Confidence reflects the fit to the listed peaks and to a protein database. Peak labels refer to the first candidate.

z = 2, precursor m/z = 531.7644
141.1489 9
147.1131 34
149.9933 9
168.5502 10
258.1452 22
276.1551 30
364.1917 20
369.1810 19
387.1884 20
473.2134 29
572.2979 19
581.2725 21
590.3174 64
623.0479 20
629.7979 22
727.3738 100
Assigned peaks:
- 147.1131: y1
- 276.1551: y2
- 590.3174: y5
- 727.3738: y6
- 364.1917: y6(2+)
- 473.2134: b4
- 258.1452: y2-H2O
- 387.1884: y3-H2O
- 572.2979: y5-H2O
Peptide call: STFHGKEEK (prob. 99%)
PTMs: none
Elemental formula: C46H71N13O16
Error: +0.1 ppm
Share of listed intensity explained: 75%
Bonds covered: 4 of 8
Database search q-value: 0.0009

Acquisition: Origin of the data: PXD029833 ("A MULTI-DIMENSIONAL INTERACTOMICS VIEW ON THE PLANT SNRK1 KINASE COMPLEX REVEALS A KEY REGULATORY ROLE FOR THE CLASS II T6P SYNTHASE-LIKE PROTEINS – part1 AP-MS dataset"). Biological source: Arabidopsis thaliana. Enzymatic digestion was performed using trypsin.